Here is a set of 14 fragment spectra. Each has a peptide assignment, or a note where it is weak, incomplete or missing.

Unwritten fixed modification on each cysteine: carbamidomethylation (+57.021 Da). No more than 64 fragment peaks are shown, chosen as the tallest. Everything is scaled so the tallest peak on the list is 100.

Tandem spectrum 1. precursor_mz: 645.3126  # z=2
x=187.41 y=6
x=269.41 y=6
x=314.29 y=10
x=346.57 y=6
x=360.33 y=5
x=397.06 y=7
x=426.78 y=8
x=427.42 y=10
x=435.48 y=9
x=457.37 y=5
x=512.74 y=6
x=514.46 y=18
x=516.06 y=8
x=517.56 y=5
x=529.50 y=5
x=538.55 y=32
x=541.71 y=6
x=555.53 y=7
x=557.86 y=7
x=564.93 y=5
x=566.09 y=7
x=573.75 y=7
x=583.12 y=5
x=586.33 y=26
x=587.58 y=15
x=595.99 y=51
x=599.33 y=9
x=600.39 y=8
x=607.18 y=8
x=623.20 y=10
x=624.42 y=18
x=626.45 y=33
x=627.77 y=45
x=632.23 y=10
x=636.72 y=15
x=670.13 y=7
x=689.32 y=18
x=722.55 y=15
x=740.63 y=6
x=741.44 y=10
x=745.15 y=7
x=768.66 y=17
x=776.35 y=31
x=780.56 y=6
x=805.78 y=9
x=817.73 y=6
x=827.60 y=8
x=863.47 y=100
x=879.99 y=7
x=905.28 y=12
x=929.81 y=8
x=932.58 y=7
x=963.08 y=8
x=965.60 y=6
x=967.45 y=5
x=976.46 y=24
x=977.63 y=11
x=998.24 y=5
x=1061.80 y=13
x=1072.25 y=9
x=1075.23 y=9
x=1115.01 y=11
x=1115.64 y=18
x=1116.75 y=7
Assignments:
ion	m/z
b3	314.29
b4	427.42
y3	435.48
b5	514.46
y9^2+	538.55
precursor-H3PO4^2+	595.99
precursor-H2O^2+	636.72
y5	689.32
y6	776.35
y7	863.47
y8	976.46
b10	1115.64
b10 iso1	1116.75
Assignment: DVVLSSSS(ph)FLR (confidence 0.55); else DVVLSSS(ph)SFLR (confidence 0.40)
Positional isomers that this scan does not fully resolve.
Protein: Casein kinase 1-like protein 2 (CKL2, Q9CAI5)

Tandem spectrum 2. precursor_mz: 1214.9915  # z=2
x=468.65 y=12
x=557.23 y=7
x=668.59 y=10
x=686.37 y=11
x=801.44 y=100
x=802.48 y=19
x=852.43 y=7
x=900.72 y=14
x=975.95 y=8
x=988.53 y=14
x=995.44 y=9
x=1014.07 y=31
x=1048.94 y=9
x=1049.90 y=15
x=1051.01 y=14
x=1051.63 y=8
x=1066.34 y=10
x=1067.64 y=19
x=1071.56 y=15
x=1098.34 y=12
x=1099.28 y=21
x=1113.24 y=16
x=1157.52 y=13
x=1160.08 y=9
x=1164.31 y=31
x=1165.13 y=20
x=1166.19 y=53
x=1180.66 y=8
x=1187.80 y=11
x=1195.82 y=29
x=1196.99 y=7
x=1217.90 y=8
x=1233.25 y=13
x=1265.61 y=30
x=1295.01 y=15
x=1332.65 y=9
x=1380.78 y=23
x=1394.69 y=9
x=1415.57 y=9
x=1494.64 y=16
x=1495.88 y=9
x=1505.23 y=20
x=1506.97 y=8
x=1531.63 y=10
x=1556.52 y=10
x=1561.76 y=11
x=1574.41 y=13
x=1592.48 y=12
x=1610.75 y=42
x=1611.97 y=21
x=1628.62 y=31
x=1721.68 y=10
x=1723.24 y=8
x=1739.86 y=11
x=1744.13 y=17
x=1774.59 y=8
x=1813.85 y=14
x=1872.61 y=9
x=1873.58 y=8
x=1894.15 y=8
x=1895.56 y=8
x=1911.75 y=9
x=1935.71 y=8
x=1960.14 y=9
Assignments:
ion	m/z
y6	686.37
y7	801.44
y7 iso1	802.48
y8	900.72
y18^2+	1014.07
b11	1164.31
b11 iso1	1165.13
precursor-H3PO4^2+	1166.19
y11	1265.61
y12	1380.78
y14	1610.75
b15	1628.62
y15-H2O	1721.68
y15	1739.86
b17-H3PO4	1774.59
y17-H3PO4	1813.85
b17	1872.61
b17 iso1	1873.58
y17	1911.75
Assignment: STTLDGDEDDDS(ph)PTVDEAELPK (confidence 0.98)
Elemental formula: C95H150N23O49P
Bonds covered: 10 of 21
Protein: Protein decapping 5 (DCP5, Q9C658)

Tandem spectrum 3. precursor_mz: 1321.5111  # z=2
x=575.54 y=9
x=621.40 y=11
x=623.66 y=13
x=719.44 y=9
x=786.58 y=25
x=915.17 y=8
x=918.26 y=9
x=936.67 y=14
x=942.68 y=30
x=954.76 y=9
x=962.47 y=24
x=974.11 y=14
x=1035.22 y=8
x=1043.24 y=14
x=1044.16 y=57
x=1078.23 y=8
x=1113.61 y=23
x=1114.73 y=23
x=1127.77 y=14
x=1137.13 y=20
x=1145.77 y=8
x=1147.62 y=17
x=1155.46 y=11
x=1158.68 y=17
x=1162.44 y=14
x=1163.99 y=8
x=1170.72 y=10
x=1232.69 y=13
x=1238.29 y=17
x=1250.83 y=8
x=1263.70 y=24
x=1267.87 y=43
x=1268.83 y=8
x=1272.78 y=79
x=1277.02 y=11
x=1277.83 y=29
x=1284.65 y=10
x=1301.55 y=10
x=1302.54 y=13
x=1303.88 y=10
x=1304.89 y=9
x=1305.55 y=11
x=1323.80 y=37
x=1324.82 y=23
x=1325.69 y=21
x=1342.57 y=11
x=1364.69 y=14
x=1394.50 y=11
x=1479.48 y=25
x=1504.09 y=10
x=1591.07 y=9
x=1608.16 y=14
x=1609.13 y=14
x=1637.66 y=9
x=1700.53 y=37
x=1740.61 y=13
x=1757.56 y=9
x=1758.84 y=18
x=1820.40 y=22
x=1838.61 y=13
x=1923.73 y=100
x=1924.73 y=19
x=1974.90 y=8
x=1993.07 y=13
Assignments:
ion	m/z
b6-H3PO4	621.40
y6	623.66
b6	719.44
y7	786.58
b9-H3PO4	936.67
y9	942.68
y19^2+	1044.16
y11	1114.73
y21^2+	1137.13
y23^2+	1238.29
b12-H3PO4	1267.87
b12-H3PO4 iso1	1268.83
precursor-H3PO4^2+	1272.78
y12	1277.83
y13	1364.69
b15	1700.53
b16	1757.56
b17-H3PO4	1758.84
y18	1923.73
y18 iso1	1924.73
b19-H3PO4	1993.07
Assignment: S(ph)DSGEYPAFEDSYGDGVYAYQGGK (confidence 0.65); else SDS(ph)GEYPAFEDSYGDGVYAYQGGK (confidence 0.30)
Positional isomers that this scan does not fully resolve.
Protein: Protein FREE1 (FREE1, Q9ASS2)

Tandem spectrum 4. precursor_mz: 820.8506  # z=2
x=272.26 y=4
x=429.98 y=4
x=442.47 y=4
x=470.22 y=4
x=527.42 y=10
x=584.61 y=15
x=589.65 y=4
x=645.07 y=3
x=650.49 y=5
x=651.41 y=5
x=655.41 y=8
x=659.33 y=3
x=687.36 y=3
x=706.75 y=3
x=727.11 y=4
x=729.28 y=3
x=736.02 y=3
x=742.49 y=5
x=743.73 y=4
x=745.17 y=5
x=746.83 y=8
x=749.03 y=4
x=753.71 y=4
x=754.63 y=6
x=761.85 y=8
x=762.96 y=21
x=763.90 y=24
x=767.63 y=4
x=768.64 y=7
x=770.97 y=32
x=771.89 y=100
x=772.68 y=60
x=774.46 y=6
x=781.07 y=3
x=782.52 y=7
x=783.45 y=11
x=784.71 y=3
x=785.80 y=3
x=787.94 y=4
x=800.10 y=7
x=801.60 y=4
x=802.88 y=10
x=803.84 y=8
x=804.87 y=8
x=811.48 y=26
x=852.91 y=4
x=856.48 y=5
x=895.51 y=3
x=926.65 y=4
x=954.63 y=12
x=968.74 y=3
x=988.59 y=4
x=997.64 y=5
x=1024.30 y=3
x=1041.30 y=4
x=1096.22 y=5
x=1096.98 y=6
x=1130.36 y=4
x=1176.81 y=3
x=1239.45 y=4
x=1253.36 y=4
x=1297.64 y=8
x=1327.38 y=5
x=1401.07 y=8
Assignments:
ion	m/z
y2	272.26
y5	527.42
y6	584.61
y7	655.41
y16^2+	736.02
y8	742.49
precursor-H3PO4^2+	771.89
b10-H3PO4	801.60
y10-H3PO4	926.65
y11-H3PO4	997.64
y13	1239.45
Assignment: LGSGSGSAS(ph)DSAGPSAPR (confidence 0.80); else LGSGSGSASDS(ph)AGPSAPR (confidence 0.10); else LGSGSGS(ph)ASDSAGPSAPR (confidence 0.05)
Positional isomers that this scan does not fully resolve.
Protein: bZIP transcription factor 18 (BZIP18, O22873)

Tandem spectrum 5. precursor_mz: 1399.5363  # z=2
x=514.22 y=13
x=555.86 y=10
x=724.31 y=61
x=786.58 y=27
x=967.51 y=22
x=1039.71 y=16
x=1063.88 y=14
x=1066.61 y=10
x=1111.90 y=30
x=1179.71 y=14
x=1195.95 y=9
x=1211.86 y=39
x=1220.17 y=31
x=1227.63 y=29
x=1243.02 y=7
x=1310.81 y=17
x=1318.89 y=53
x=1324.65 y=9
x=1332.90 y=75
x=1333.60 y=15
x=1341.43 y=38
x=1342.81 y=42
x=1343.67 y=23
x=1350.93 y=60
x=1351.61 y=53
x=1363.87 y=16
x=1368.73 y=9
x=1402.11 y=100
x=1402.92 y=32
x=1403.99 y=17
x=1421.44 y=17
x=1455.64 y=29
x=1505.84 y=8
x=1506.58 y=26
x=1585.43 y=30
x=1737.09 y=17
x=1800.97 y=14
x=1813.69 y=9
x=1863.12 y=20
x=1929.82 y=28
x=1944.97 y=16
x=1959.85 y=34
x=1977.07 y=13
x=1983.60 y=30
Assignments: none made
Assignment: unassigned

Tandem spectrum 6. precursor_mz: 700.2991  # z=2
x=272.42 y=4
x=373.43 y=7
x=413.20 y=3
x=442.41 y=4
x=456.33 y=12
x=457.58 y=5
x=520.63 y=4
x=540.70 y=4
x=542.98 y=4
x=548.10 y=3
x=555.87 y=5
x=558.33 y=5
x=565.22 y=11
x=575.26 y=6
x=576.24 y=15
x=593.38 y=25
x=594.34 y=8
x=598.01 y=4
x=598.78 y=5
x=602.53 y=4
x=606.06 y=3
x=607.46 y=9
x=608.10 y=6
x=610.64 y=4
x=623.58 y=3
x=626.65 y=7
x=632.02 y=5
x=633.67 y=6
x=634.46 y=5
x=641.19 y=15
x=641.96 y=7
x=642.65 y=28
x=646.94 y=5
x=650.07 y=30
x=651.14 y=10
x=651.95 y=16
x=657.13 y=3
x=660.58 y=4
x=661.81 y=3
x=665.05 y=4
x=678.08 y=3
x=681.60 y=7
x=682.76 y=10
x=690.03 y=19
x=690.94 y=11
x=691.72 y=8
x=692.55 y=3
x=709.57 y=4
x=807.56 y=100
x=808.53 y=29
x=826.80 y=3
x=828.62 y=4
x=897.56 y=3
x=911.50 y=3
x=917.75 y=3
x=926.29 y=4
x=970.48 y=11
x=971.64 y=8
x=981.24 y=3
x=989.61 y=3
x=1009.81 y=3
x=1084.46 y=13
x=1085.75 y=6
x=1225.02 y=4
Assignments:
ion	m/z
y2	272.42
b4-NH3	413.20
y4	456.33
y9^2+	542.98
a5	565.22
b5-H2O	575.26
b5-NH3	576.24
b5	593.38
b5 iso1	594.34
y10^2+	607.46
y7-H3PO4	709.57
y7	807.56
y7 iso1	808.53
b8-H2O	926.29
y8	970.48
y8 iso1	971.64
y9	1084.46
Assignment: SVENYPSS(ph)PSPR (confidence 0.85); else SVENYPS(ph)SPSPR (confidence 0.10)
Positional isomers that this scan does not fully resolve.
Elemental formula: C56H87N16O24P
Bonds covered: 6 of 11
Protein: MLO-like protein 2 (MLO2, Q9SXB6)

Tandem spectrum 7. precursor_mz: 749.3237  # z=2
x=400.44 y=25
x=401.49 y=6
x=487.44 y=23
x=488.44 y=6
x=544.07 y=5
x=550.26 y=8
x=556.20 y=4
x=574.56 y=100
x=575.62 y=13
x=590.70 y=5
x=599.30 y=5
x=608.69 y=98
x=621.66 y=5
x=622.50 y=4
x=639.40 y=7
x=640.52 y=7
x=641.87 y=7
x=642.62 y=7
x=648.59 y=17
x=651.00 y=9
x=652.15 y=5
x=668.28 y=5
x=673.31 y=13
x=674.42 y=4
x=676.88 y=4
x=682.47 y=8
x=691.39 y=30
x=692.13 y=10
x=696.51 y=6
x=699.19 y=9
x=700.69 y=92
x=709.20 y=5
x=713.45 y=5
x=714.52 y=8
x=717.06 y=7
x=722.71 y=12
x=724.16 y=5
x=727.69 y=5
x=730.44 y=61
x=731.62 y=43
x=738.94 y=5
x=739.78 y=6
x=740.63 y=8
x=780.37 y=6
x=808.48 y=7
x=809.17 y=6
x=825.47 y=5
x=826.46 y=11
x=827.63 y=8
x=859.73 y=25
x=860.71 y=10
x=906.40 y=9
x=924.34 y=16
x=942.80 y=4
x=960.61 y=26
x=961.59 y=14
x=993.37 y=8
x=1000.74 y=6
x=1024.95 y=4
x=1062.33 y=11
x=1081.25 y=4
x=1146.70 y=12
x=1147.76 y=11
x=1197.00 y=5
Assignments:
ion	m/z
y4	400.44
y4 iso1	401.49
y5	487.44
y5 iso1	488.44
y6	574.56
y6 iso1	575.62
y12-H2O^2+	608.69
b5	639.40
y7	673.31
y7 iso1	674.42
precursor-H3PO4^2+	700.69
y8-NH3	713.45
y8	730.44
precursor-H2O^2+	740.63
b7	825.47
b8-H3PO4	826.46
y9	859.73
y9 iso1	860.71
b8-H2O	906.40
b8	924.34
y10	960.61
y10 iso1	961.59
b9-H2O	993.37
b10-H3PO4	1000.74
y11	1146.70
Assignment: S(ph)PSWTEGVSSPAGR (confidence 0.75); else SPS(ph)WTEGVSSPAGR (confidence 0.20)
Positional isomers that this scan does not fully resolve.

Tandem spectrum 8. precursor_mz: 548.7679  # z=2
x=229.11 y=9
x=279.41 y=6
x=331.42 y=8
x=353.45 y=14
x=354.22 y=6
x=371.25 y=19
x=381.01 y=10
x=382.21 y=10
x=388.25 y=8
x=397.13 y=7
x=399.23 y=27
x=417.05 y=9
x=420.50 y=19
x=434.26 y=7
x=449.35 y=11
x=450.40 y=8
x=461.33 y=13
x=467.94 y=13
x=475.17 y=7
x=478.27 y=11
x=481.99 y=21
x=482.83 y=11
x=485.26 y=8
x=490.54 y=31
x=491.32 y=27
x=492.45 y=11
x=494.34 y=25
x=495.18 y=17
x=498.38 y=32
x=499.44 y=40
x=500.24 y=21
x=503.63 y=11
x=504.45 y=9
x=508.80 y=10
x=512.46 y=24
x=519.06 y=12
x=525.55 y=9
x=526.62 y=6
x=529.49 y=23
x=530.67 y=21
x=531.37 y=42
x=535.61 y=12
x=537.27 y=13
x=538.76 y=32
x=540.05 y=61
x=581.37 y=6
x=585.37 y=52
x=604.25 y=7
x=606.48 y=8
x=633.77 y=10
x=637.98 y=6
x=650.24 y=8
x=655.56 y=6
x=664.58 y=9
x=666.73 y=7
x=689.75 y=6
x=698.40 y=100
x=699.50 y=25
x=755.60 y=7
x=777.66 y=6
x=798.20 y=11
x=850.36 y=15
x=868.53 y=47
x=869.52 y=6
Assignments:
ion	m/z
b2	229.11
y3	331.42
a4	371.25
b4	399.23
b5-H2O	494.34
y4	498.38
precursor-H3PO4^2+	499.44
b5	512.46
precursor-H2O^2+	540.05
b6-H2O	581.37
y5	585.37
y6	698.40
y6 iso1	699.50
y8	868.53
y8 iso1	869.52
Assignment: LDGLLSS(ph)PSK (confidence 0.85); else LDGLLSSPS(ph)K (confidence 0.10)
Positional isomers that this scan does not fully resolve.
Elemental formula: C44H78N11O19P
Bonds covered: 5 of 9
Protein: Uridine/cytidine kinase UKL1, chloroplastic (UKL2, Q9LK34)

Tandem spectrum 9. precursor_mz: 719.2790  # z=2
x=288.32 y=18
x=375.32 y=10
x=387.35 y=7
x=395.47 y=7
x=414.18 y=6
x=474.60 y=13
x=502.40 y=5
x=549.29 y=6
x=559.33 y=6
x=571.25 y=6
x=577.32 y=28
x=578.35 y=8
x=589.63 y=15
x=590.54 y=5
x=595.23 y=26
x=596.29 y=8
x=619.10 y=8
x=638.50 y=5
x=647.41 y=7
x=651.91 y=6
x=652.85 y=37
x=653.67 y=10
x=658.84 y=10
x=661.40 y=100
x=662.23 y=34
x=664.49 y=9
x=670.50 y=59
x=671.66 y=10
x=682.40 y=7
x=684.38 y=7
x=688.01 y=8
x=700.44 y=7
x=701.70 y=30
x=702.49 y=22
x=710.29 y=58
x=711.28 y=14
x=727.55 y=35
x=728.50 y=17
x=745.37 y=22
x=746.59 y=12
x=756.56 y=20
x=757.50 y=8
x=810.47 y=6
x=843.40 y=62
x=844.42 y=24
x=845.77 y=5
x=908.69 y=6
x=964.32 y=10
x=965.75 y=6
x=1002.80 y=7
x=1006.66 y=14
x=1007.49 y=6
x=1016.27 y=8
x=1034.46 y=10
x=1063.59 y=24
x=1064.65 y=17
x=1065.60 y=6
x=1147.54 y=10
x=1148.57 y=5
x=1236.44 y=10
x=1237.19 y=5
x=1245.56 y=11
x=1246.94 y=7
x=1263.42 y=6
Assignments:
ion	m/z
y2	288.32
b4	375.32
y3	387.35
b5-H2O	414.18
y4	474.60
b6-H2O	577.32
b6-H2O iso1	578.35
y5	589.63
y5 iso1	590.54
b6	595.23
b6 iso1	596.29
y11^2+	647.41
b7-H2O	664.49
precursor-H3PO4^2+	670.50
b7	682.40
precursor-H2O^2+	710.29
y6	756.56
y6 iso1	757.50
y7	843.40
y7 iso1	844.42
y8-H3PO4	908.69
b9	964.32
y9-H3PO4	965.75
y8	1006.66
y8 iso1	1007.49
y9	1063.59
y9 iso1	1064.65
b12-H2O	1245.56
Assignment: GSDDGYSS(ph)DSVLR (confidence 0.85); else GSDDGYSSDS(ph)VLR (confidence 0.10)
Positional isomers that this scan does not fully resolve.
Elemental formula: C54H85N16O28P
Bonds covered: 9 of 12
Protein: SNARE-interacting protein KEULE (KEU, Q9C5X3)

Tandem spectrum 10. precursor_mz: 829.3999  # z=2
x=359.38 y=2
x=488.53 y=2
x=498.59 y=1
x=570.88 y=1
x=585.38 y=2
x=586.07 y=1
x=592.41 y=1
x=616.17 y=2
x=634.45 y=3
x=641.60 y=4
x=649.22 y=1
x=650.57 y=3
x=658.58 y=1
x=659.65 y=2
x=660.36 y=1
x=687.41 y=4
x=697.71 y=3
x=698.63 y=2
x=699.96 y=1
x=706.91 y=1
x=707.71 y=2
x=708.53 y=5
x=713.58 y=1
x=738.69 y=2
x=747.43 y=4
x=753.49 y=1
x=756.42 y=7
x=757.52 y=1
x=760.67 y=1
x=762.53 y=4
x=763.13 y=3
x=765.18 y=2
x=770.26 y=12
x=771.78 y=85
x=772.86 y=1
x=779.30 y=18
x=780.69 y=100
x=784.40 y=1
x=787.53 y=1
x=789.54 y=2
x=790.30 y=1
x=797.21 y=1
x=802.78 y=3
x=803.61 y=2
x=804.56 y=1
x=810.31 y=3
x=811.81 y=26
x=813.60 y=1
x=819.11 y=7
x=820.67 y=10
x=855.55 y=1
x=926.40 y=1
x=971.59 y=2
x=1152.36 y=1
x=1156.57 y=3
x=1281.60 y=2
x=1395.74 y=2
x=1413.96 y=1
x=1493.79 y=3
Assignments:
ion	m/z
y3	359.38
y4	488.53
y6	687.41
b13-H3PO4^2+	707.71
y12^2+	708.53
y13^2+	765.18
precursor-H3PO4^2+	780.69
precursor-H2O^2+	820.67
y10	1156.57
b13-H2O	1493.79
Assignment: EIMQSSKS(ph)AQELVK (confidence 0.80); else EIMQS(ph)SKSAQELVK (confidence 0.10); else EIMQSS(ph)KSAQELVK (confidence 0.10)
Positional isomers that this scan does not fully resolve.
Protein: Phosphoenolpyruvate carboxylase 3 (PPC3, Q84VW9)

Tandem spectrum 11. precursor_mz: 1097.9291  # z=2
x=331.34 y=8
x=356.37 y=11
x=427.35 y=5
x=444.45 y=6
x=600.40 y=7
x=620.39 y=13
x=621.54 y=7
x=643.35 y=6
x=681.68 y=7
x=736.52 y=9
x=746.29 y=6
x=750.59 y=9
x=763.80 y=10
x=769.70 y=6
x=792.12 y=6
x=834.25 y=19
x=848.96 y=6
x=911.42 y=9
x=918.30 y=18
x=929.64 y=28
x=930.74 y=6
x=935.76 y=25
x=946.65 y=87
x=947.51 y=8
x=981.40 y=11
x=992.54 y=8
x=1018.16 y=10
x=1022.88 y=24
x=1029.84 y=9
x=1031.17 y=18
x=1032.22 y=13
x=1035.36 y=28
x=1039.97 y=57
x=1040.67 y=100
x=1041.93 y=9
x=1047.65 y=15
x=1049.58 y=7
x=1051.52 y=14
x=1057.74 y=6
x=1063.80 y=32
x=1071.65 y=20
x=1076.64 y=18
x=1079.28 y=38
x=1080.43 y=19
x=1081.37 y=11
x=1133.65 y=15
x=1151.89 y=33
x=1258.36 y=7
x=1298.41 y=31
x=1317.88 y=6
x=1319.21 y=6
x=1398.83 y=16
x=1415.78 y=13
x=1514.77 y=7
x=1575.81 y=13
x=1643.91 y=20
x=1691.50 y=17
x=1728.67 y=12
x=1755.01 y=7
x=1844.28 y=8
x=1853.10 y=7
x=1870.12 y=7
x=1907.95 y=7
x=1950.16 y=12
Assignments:
ion	m/z
y5	620.39
y5 iso1	621.54
b6	681.68
y9-NH3	929.64
y9-NH3 iso1	930.74
y17^2+	935.76
y9	946.65
y9 iso1	947.51
b9	981.40
y10	1047.65
b11-H3PO4	1151.89
y13-H3PO4	1317.88
y13	1415.78
y14	1514.77
b15	1575.81
y15	1643.91
y16-H2O	1755.01
y17	1870.12
Assignment: NPNPEEVNSS(ph)TPGGDDSENR (confidence 0.70); else NPNPEEVNSST(ph)PGGDDSENR (confidence 0.25); else NPNPEEVNS(ph)STPGGDDSENR (confidence 0.05)
Positional isomers that this scan does not fully resolve.
Protein: B3 domain-containing protein REM19 (REM19, Q9XIB5)

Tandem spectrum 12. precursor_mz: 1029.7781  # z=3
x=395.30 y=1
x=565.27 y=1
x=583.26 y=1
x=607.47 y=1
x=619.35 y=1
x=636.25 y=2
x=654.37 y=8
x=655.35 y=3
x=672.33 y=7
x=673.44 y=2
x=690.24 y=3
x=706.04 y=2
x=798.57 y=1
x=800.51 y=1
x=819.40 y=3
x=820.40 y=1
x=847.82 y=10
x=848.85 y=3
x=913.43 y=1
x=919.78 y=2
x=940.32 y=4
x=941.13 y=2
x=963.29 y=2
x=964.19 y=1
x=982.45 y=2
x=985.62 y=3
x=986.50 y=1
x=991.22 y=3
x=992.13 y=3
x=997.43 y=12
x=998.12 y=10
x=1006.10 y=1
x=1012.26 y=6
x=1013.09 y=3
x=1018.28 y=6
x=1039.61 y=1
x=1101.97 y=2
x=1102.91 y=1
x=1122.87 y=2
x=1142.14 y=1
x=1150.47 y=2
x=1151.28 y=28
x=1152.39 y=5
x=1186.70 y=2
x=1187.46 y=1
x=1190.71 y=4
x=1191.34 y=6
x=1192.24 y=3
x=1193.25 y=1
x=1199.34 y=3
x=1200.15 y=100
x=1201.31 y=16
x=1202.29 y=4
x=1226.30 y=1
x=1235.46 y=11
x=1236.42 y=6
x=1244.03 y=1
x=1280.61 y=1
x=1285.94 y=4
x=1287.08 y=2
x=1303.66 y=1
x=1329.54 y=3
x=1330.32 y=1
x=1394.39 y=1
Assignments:
ion	m/z
b7-H2O	672.33
b7-H2O iso1	673.44
b7	690.24
y13^2+	706.04
y16^2+	847.82
precursor-H3PO4^3+	997.43
y23-H3PO4^2+	1150.47
y22^2+	1151.28
y23-H2O^2+	1190.71
b26-H3PO4^2+ or y24^2+	1235.46
Assignment: EATESTAPGS(ph)PTGQGPES(ph)PKVVAAASEDTR (confidence 0.90)
Elemental formula: C120H197N35O56P2
Bonds covered: 4 of 29

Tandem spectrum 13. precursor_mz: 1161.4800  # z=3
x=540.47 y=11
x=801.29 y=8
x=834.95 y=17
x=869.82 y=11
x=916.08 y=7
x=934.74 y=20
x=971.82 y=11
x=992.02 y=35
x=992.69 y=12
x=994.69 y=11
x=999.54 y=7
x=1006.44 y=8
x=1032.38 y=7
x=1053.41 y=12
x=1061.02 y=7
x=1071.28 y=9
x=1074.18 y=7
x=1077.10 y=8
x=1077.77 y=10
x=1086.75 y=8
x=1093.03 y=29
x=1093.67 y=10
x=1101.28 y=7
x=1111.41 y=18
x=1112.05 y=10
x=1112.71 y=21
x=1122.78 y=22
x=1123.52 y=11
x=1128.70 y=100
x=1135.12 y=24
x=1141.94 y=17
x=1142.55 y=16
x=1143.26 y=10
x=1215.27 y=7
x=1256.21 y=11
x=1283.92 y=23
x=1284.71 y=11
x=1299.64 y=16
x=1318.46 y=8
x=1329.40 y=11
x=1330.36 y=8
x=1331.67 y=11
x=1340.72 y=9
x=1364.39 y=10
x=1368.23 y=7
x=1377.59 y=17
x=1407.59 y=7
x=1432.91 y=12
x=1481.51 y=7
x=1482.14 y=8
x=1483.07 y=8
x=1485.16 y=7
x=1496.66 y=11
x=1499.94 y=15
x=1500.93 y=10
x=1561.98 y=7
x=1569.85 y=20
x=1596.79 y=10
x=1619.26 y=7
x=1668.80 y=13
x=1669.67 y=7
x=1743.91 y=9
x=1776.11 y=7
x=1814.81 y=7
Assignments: none made
Assignment: unknown

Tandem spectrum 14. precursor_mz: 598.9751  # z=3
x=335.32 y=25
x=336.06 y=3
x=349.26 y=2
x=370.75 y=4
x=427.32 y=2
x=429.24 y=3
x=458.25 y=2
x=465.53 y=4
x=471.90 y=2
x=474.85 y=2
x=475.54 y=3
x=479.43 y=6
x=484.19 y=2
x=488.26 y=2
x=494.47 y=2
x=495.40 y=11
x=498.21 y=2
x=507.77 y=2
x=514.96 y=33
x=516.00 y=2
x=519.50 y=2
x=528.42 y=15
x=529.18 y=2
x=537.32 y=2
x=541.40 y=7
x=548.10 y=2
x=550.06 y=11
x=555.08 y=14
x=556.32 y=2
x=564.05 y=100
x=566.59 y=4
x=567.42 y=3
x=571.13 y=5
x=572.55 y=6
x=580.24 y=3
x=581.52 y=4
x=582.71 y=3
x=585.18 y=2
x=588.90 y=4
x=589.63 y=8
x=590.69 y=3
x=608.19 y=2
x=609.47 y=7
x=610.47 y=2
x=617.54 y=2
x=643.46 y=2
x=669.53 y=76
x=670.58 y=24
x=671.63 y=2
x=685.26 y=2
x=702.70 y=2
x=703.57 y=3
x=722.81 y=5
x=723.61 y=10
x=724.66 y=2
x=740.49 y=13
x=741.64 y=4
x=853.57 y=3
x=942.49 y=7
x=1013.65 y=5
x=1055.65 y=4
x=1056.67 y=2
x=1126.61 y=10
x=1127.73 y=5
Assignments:
ion	m/z
y7^2+	335.32
y8^2+	370.75
b9-H3PO4^2+	479.43
b10-H3PO4^2+	514.96
b9^2+	528.42
b10-H2O^2+	555.08
b10^2+	564.05
y6	572.55
y7	669.53
y7 iso1	670.58
y8	740.49
y8 iso1	741.64
y9	853.57
b8	942.49
b9	1055.65
b9 iso1	1056.67
b10	1126.61
b10 iso1	1127.73
Assignment: S(ph)PSYKEVALAPPGSIAK (confidence 0.80); else SPS(ph)YKEVALAPPGSIAK (confidence 0.10); else SPSY(ph)KEVALAPPGSIAK (confidence 0.05)
Positional isomers that this scan does not fully resolve.
Protein: Protein REDUCED CHLOROPLAST COVERAGE 1 (REC1, F4HS99)

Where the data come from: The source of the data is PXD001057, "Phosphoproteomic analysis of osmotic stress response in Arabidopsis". Derived from Arabidopsis thaliana. Which instrument? LTQ Orbitrap. Fragment m/z values are accurate only to about 0.5.